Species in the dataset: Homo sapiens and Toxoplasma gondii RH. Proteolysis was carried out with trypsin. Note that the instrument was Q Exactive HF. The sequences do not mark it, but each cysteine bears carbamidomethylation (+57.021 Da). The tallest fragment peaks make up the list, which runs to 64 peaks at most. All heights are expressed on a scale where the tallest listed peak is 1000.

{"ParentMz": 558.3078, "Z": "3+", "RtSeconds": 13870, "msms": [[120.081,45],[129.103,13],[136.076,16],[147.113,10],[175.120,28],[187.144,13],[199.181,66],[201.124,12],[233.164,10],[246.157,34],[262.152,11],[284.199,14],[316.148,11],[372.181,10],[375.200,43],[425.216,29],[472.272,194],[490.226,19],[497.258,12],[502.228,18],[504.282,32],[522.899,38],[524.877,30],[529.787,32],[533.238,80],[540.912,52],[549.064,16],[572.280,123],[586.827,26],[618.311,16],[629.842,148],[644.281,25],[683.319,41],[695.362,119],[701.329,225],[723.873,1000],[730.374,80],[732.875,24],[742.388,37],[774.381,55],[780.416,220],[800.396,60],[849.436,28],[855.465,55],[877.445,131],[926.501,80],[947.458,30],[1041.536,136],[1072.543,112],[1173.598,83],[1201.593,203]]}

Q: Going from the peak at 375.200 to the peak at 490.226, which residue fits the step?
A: Spacing 115.026 -> aspartate (D), residue mass 115.027.

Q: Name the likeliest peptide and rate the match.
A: LLGMSLDALIRDEAR [near certain, 99%]

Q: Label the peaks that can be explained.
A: 723.873 = y13(2+), 780.416 = y14(2+), 472.272 = y8(2+), 629.842 = y11(2+), 1041.536 = y9-NH3, 695.362 = y12(2+), 926.501 = y8-NH3, 199.181 = a2, 855.465 = y7-NH3, 375.200 = y3, 742.388 = y6-NH3, 246.157 = y2, 529.787 = y9(2+), 175.120 = y1, 490.226 = y4, 284.199 = b3, 201.124 = internal-SL

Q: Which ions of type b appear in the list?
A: b3.

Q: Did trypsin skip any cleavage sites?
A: After R11; 1 in total.

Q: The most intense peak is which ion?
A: At m/z 723.873: y13(2+), corresponding to the last 13 residues (GMSLDALIRDEAR), charge 2+.